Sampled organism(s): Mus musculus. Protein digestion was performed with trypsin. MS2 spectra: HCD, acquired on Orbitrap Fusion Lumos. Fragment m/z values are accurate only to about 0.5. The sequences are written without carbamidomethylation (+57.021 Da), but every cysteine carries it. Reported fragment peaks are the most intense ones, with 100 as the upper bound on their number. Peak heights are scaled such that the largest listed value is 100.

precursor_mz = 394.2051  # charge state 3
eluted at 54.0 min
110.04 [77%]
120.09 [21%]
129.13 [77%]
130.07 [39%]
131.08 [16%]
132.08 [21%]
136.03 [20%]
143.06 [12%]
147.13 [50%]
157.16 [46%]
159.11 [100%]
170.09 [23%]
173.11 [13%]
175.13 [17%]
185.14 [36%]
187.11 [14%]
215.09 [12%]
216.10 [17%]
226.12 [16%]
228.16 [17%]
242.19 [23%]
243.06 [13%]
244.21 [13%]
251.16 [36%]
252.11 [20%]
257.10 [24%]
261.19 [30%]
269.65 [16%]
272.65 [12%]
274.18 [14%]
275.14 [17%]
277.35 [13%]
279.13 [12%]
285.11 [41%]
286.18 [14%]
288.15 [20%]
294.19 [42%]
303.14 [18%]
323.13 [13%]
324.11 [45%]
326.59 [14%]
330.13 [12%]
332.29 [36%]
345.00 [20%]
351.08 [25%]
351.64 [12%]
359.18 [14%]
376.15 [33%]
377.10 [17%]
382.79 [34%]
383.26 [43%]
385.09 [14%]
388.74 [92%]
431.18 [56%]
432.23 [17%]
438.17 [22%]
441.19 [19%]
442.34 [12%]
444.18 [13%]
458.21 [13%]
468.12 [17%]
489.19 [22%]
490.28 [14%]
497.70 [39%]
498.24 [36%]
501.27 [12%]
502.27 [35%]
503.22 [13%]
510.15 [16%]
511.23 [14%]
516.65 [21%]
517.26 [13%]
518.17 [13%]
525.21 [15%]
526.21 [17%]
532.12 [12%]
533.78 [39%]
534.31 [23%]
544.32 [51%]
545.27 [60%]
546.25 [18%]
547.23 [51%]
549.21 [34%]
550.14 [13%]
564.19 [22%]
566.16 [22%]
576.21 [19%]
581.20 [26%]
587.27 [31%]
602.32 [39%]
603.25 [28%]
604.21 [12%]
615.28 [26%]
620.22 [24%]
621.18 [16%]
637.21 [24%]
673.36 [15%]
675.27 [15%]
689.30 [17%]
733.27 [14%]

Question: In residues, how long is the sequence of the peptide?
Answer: 9 residues in total.

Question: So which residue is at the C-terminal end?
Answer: Lysine (K)

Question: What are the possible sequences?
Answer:
#1 WHNQALHFK	very strong

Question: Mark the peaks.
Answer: 147.13 [y1], 294.19 [y2], 431.18 [y3], 544.32 [y4], 272.65 [y4++], 615.28 [y5], 497.70 [y8++], 332.29 [y8+++], 324.11 [b2], 438.17 [b3], 566.16 [b4], 637.21 [b5], 376.15 [b6++], 444.18 [b7++], 129.13 [y1-H2O], 110.04 [immonium H], 120.09 [immonium F], 159.11 [immonium W], 432.23 [y3 iso1]

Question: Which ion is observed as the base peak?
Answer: m/z 159.11 is immonium W: the immonium ion of tryptophan.

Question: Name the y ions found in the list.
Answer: y1, y2, y3, y4, y5 and y8.